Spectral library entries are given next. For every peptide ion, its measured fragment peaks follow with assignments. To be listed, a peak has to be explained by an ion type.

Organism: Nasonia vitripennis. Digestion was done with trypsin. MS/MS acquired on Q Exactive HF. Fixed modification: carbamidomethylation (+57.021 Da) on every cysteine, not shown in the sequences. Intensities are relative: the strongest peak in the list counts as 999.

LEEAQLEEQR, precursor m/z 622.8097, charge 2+
86.097 721 imm(L/I)
101.071 66 imm(Q)
102.055 96 imm(E)
175.119 216 y1
183.077 27 internal-EA-H2O
200.102 100 internal-AQ
201.086 23 internal-EA
215.139 988 a2
225.123 31 b2-H2O
231.098 23 internal-EE-CO
241.080 31 internal-EE-H2O
242.149 101 internal-QL
243.133 999 b2
259.092 85 internal-EE
303.177 257 y2
311.134 169 internal-EAQ-H2O
312.117 25 internal-EEA-H2O
329.144 91 internal-EAQ
330.126 54 internal-EEA
371.192 24 internal-QLE
372.174 225 b3
392.702 28 y6-H2O^2
425.205 22 b4-H2O
432.219 274 y3
443.214 90 b4
543.256 31 y4-H2O
553.257 28 b5-H2O
554.248 23 b5-NH3
561.261 451 y4
571.266 75 b5
674.345 629 y5
784.394 79 y6-H2O
785.383 121 y6-NH3
802.403 378 y6
856.415 24 y7-NH3
873.442 623 y7
984.473 79 y8-H2O
985.463 88 y8-NH3
1002.484 960 y8
1113.518 34 y9-H2O
1131.532 125 y9
Probability correct: 99%

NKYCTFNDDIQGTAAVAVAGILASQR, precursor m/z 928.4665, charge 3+
226.118 44 b2-NH3
242.150 72 internal-IQ
243.147 58 b2
303.178 44 y2
390.209 192 y3
461.247 250 y4
566.234 48 b4
572.216 50 internal-YCTF
574.333 208 y5
687.418 149 y6
744.437 999 y7
770.329 64 b13-H2O^2
779.330 44 b13^2
797.332 59 b6-NH3
806.346 122 b14-NH3^2
814.349 41 b6
814.857 51 b14^2
815.478 640 y8
841.364 71 b15-H2O^2
850.374 107 b15^2
891.399 53 b16-NH3^2
899.906 44 b16^2
914.544 471 y9
935.433 49 b17^2
985.582 663 y10
1084.650 263 y11
1155.693 220 y12
1226.739 79 y13
1271.540 102 b10
1384.797 63 y15
1399.596 83 b11
Probability correct: 99%